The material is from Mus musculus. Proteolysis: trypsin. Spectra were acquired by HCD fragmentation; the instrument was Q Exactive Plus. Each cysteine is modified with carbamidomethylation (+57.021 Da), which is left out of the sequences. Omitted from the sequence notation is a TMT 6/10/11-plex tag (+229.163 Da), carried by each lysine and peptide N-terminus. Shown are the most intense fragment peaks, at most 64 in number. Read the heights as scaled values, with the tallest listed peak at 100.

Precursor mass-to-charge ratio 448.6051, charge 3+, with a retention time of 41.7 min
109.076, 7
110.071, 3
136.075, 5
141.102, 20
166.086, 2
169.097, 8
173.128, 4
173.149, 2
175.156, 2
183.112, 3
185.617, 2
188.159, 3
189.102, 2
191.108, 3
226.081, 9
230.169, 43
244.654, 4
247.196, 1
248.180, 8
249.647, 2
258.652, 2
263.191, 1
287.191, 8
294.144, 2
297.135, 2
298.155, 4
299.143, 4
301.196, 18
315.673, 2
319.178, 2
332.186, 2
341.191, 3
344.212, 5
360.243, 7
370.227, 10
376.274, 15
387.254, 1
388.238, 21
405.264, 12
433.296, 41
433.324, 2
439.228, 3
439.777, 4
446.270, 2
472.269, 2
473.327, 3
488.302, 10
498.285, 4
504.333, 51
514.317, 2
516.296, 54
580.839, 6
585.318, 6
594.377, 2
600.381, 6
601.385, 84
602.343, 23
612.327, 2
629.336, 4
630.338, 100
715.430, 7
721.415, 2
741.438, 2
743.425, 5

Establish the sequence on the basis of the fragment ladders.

With m/z 448.6051 and charge 3+, the precursor has a neutral mass of 1342.793 Da.

Start at 19.018 (water plus a proton) and follow the y series from the C-terminus:
y1 376.274: +357.256 = K(+229.16)
y2 433.296: +57.022 = G
y3 504.333: +71.037 = A
y4 601.385: +97.052 = P
Last y ion to MH+: 742.42 = a gap of unknown composition

From a start of one proton (1.007), the b ions read from the N-terminal end:
b1 287.191: +286.184 = G with the terminal +229.16
b2 388.238: +101.047 = T
b3 516.296: +128.058 = Q
b4 630.338: +114.042 = N
b5 743.425: +113.087 = L/I

GTQNIPAGK matches; calculated mass 1342.797 Da. The steps do not tell L from I, so the letters chosen there are not shown by the ladders.

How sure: firm
Interpreted peaks: {"int. PA-CO": 141.102, "int. PA": 169.097, "cleaved tag": 230.169, "b1": 287.191, "y4++": 301.196, "a2": 360.243, "b2-H2O": 370.227, "y1": 376.274, "b2": 388.238, "y2": 433.296, "a3": 488.302, "b3-H2O": 498.285, "y3": 504.333, "b3": 516.296, "y4": 601.385, "a4": 602.343, "b4-H2O": 612.327, "b4": 630.338, "a5": 715.430, "b5": 743.425}